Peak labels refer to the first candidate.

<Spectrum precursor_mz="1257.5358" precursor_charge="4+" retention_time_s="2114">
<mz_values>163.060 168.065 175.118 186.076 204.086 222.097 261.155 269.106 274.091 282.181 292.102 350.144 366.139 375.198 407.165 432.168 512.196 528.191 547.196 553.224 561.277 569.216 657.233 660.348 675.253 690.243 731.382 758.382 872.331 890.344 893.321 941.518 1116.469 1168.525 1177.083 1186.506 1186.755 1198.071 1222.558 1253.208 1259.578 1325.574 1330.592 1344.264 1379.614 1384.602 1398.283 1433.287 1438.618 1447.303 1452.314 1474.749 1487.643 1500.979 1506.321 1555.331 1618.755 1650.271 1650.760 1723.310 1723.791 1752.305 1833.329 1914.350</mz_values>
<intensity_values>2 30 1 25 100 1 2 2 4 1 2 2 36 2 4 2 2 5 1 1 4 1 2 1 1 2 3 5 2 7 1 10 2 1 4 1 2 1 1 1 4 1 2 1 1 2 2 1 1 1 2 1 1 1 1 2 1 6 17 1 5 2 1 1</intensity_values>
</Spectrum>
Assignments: no ion series assigned
ID: no confident match

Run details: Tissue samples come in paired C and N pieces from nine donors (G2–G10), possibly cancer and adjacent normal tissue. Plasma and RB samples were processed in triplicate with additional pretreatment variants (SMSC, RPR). The sample was digested using trypsin. Method used for fragmentation: HCD.